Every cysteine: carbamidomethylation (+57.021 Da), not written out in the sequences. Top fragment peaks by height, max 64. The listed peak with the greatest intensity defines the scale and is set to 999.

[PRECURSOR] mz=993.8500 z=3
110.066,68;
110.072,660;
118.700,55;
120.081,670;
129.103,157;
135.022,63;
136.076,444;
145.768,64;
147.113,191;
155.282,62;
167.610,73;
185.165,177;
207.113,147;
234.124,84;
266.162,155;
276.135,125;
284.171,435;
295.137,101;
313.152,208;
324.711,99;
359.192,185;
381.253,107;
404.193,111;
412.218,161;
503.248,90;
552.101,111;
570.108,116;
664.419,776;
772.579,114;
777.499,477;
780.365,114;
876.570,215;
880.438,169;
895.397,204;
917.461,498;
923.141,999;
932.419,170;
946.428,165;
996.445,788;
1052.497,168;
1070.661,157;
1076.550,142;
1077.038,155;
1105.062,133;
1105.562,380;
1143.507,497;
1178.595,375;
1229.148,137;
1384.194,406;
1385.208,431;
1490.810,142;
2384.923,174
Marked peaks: 110.072 (imm. H), 120.081 (imm. F), 129.103 (y1-H2O), 147.113 (y1), 185.165 (a2), 266.162 (y2-H2O), 284.171 (y2), 313.152 (internal-PTN), 381.253 (internal-LPGL), 412.218 (internal-PTNV), 664.419 (y6), 777.499 (y7), 876.570 (y8), 923.141 (y25^3+), 1052.497 (b19^2+), 1070.661 (y10), 1076.550 (y19^2+), 1105.062 (y20^2+), 1178.595 (y21^2+), 1384.194 (y25^2+)
Possible identities:
1. VIPTNVFGPHDNFNIEDGHVLPGLIHK [probable]
Modifications: none; Monoisotopic mass: 2978.5403 Da; Explained intensity: 52%; Protein match: GDP-L-fucose synthase (GFUS, Q13630); Species: Homo sapiens; Precursor neutral mass: 2978.528 Da; Residues the ladder does not order: V1-I2, P3-V6, P9-D17, G18-H19, P22-I25

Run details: The sample was taken from Homo sapiens. Spectra were acquired by HCD fragmentation.